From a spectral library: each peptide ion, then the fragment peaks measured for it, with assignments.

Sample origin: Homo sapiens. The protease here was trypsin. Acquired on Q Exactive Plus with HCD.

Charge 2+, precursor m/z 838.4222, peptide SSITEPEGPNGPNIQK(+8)
155.126	8	y1
174.771	3	?
175.071	6	b2
181.140	3	?
195.112	7	?
197.128	8	IT-H2O internal
199.106	5	EP-CO internal
203.101	3	TE-CO internal
213.085	6	TE-H2O internal
215.138	7	IT internal
227.101	6	EP internal
231.097	10	TE internal
234.168	3	?
243.137	4	?
248.147	4	?
248.190	7	?
252.148	3	?
252.180	30	?
258.111	3	?
265.177	4	?
266.157	8	y2-NH3
270.118	2	?
270.145	21	b3-H2O
271.143	5	?
283.185	7	y2
284.123	3	PEG internal
284.159	6	?
288.154	10	b3
316.149	4	?
322.137	4	?
326.168	5	?
344.187	5	?
353.182	4	?
354.168	5	?
356.217	7	?
367.206	4	?
369.137	9	?
371.193	24	b4-H2O
384.230	5	?
387.149	7	?
389.200	12	b4
400.179	4	?
406.209	6	?
422.244	3	?
429.228	3	?
455.287	4	?
466.752	3	y9^2
472.235	4	?
482.218	10	?
483.298	5	?
486.291	7	?
500.234	11	b5-H2O
501.225	3	?
505.250	4	?
518.301	14	?
535.244	8	?
564.276	16	?
571.287	4	y11-NH3^2
579.804	27	y11^2
580.799	6	?
592.292	3	?
596.374	3	?
607.362	5	y5
608.357	3	?
610.357	11	?
654.374	8	?
664.391	14	y6
665.374	3	?
681.361	13	?
693.325	15	?
725.372	5	?
763.326	6	?
782.389	3	?
820.505	5	?
821.411	13	?
863.398	6	?
875.469	12	y8
876.446	9	?
914.477	3	?
932.508	26	y9
1061.545	5	y10
1090.512	4	?
1140.583	5	y11-H2O
1141.576	9	y11-NH3
1158.600	100	y11
1269.617	4	y12-H2O
1270.624	6	y12-NH3
1287.635	8	y12
1305.630	4	?
1388.677	7	y13
Confidence: almost certain, 99%

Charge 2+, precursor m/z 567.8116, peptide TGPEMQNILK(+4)
120.081	17	?
127.087	22	GP-CO internal
129.102	6	?
130.086	4	?
131.082	51	a2
133.128	21	y1-H2O
134.112	20	y1-NH3
136.076	5	?
147.113	7	?
150.132	4	?
151.138	43	y1
155.082	20	GP internal
157.098	3	?
159.077	40	b2
167.082	4	?
173.093	4	?
173.129	8	?
175.088	6	?
175.119	3	?
183.113	3	?
185.092	4	?
185.128	5	?
187.144	17	?
198.059	3	?
199.108	28	PE-CO internal
199.181	4	?
201.124	12	?
203.084	3	?
215.139	10	?
217.080	3	?
227.103	41	PE internal
228.135	3	a3
229.118	7	?
238.120	4	b3-H2O
243.110	6	QN internal
246.212	4	y2-H2O
256.129	10	b3
258.145	6	?
260.106	6	MQ internal
264.222	27	y2
267.018	5	?
274.104	5	?
275.172	4	?
279.087	4	?
284.124	16	GPE internal
286.123	5	?
287.126	6	?
304.133	5	?
339.169	7	?
343.169	4	?
356.195	9	QNI internal
357.178	5	a4
358.142	7	PEM internal
367.162	5	b4-H2O
373.191	4	?
374.147	9	MQN internal
375.156	4	?
377.308	6	y3
385.174	4	b4
440.218	4	?
445.279	9	?
459.241	4	?
479.770	11	y8-H2O^2
485.182	3	?
486.203	6	PEMQ internal
487.232	8	MQNI internal
488.274	7	?
488.776	100	y8^2
491.351	16	y4
503.193	4	EMQN internal
517.290	7	y9^2
558.801	3	precursor-H2O^2
583.222	5	?
600.241	15	?
601.402	3	?
602.385	8	y5-NH3
616.278	5	?
619.410	23	y5
644.287	4	?
647.354	11	?
685.339	5	?
692.308	7	?
696.300	4	?
713.330	18	PEMQNI internal
740.310	4	b7-H2O
741.295	3	b7-NH3
743.318	6	?
749.449	6	?
750.449	75	y6
758.324	4	b7
760.435	8	?
770.356	3	?
793.362	4	?
826.414	5	?
861.481	17	y7-H2O
878.484	6	?
879.490	62	y7
959.504	3	?
976.537	34	y8
1033.564	8	y9
Confidence: almost certain, 99%

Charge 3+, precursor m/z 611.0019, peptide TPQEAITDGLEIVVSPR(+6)
157.097	13	SP-CO internal
167.056	5	?
169.134	6	?
170.105	6	?
171.113	4	a2
171.149	5	VV-CO internal
181.097	7	b2-H2O
181.139	11	y1
183.113	8	y3^2
183.149	4	?
185.093	13	SP internal
185.128	5	AI internal
185.166	10	IV-CO internal
186.124	10	?
187.124	6	?
187.144	87	IT-CO internal
189.088	5	TD-CO internal
197.128	7	IT-H2O internal
199.072	4	TD-H2O internal
199.108	4	b2
199.144	5	VV internal
201.123	22	?
203.068	5	?
209.091	6	?
213.159	5	IV internal
214.119	4	?
215.140	43	IT internal
217.082	7	TD internal
221.085	11	?
226.083	9	?
226.118	6	PQ internal
229.119	9	?
239.096	14	?
240.095	5	?
243.134	20	LE internal
244.093	8	?
261.165	17	y2-NH3
268.164	5	?
274.104	5	TDG internal
278.193	11	y2
282.109	12	?
285.010	9	?
286.105	4	?
299.064	15	?
300.120	22	?
300.157	5	GLE internal
344.185	8	?
348.198	7	y3-NH3
355.070	67	?
355.163	11	PQE internal
357.139	4	?
365.225	38	y3
383.155	8	?
401.164	5	?
415.036	5	?
416.039	7	?
418.997	4	?
419.998	5	?
426.201	8	PQEA internal
456.208	7	b4
458.228	4	?
464.293	96	y4
464.377	5	?
490.056	4	?
527.249	17	b5
539.280	7	PQEAI internal
562.368	6	?
563.362	100	y5
572.303	4	?
622.318	6	b6-H2O
640.331	30	b6
656.314	4	?
676.449	48	y6
685.384	6	?
715.334	5	?
719.348	4	?
723.371	6	b7-H2O
741.374	8	b7
742.386	5	?
755.358	5	?
787.480	8	y7-H2O
805.492	34	y7
806.484	10	?
820.394	5	?
838.398	5	b8-H2O
853.908	5	?
856.415	10	b8
877.416	4	?
895.416	13	b9-H2O
896.432	8	?
897.424	5	?
911.438	4	?
913.428	34	b9
998.518	6	a10
1008.510	6	b10-H2O
1026.504	13	b10
1027.521	6	?
1084.559	4	?
1137.537	6	b11-H2O
1155.553	31	b11
Confidence: almost certain, 98%

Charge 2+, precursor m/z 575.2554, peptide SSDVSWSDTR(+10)
129.066	11	?
129.102	5	?
130.050	7	?
136.075	4	?
137.116	3	?
145.097	3	?
147.077	65	a2
147.113	9	?
151.138	3	?
155.127	4	?
157.061	17	b2-H2O
159.091	3	imm(W)
171.113	3	?
173.092	3	?
173.129	41	?
175.071	16	b2
175.120	3	?
183.113	3	?
185.056	3	SD-H2O internal
185.127	9	y1
187.109	22	VS internal
187.144	38	?
199.107	6	?
200.108	4	?
201.124	61	?
203.066	4	SD internal
215.103	5	DV internal
215.139	6	?
227.067	3	?
229.118	12	?
244.092	9	?
245.077	11	?
248.160	4	?
250.166	2	?
256.175	2	?
262.068	3	?
262.103	56	a3
272.088	41	b3-H2O
274.118	3	SW internal
282.185	2	?
284.126	2	SDV-H2O internal
285.175	3	?
286.175	62	y2
290.098	55	b3
302.135	4	SDV internal
314.209	7	?
323.172	5	?
324.174	7	?
327.202	3	?
328.204	5	?
338.183	2	?
345.213	29	?
346.217	44	?
347.219	46	?
353.227	11	?
354.616	2	?
357.178	3	?
359.122	2	?
361.174	9	a4
364.133	3	?
375.187	17	?
389.167	4	b4
401.203	4	y3
429.231	6	?
439.238	3	?
457.137	3	?
457.634	3	?
461.244	3	?
462.246	9	?
466.144	10	?
470.212	3	?
472.648	5	?
475.151	15	?
478.297	4	?
481.152	5	?
481.648	5	?
488.233	16	y4
490.154	5	?
557.340	6	?
566.247	3	precursor-H2O^2
581.281	2	?
584.272	5	?
606.372	8	?
628.327	3	?
656.298	2	y5-H2O
663.259	2	?
673.319	3	?
674.314	36	y5
743.322	6	?
760.351	7	?
761.346	100	y6
859.414	2	?
860.414	21	y7
865.420	3	?
921.535	4	?
935.483	3	?
936.491	16	?
974.451	3	?
975.442	24	y8
1062.473	2	y9
Confidence: almost certain, 99%

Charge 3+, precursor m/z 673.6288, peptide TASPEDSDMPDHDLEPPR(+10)
157.098	30	?
167.081	8	?
169.097	8	?
171.113	8	?
173.092	100	b2
173.129	47	?
181.138	7	?
185.093	45	?
185.128	17	y1
187.144	18	?
190.053	10	?
195.077	7	?
199.071	9	?
199.108	21	?
201.123	31	?
207.113	58	?
208.114	9	?
213.087	11	?
213.125	8	?
215.140	12	?
227.103	20	?
230.113	7	?
235.107	30	?
240.135	7	?
251.104	13	?
252.179	10	?
260.125	21	b3
280.102	7	?
282.180	13	y2
296.125	12	SPE-H2O internal
299.139	9	?
314.133	11	SPE internal
318.094	14	DSD internal
332.159	7	?
342.130	37	PED internal
361.212	7	?
375.245	24	?
379.232	82	y3
398.166	8	?
413.163	7	?
425.174	7	?
429.168	8	?
437.226	11	y7^2
449.134	7	DSDM internal
508.274	15	y4
534.257	7	y9-H2O^2
541.271	8	?
541.777	12	?
543.268	45	y9^2
544.183	27	?
586.592	7	?
587.253	53	y15^3
608.790	30	y10^2
609.303	17	?
610.260	8	?
617.375	8	?
621.362	21	y5
655.291	11	?
656.305	16	?
665.331	7	?
707.306	9	?
709.816	12	y12^2
710.325	14	?
732.394	8	?
734.374	11	?
736.387	30	y6
737.402	9	?
739.376	19	?
758.327	8	y13-H2O^2
767.329	36	y13^2
777.415	15	?
822.846	11	y14-H2O^2
826.409	15	?
831.856	23	y14^2
832.848	9	?
847.452	9	?
873.444	24	y7
876.410	9	?
879.881	7	?
880.380	40	y15^2
881.404	8	?
892.439	15	?
896.492	11	?
923.902	17	y16^2
941.432	12	?
947.451	13	?
948.495	7	?
988.478	8	y8
998.451	62	?
1021.490	22	?
1034.476	30	?
1082.564	10	?
1085.525	66	y9
1111.545	13	?
1147.562	29	?
1184.559	17	?
1198.553	9	y10-H2O
1216.561	15	y10
1217.589	9	?
1381.547	9	?
Confidence: almost certain, 99%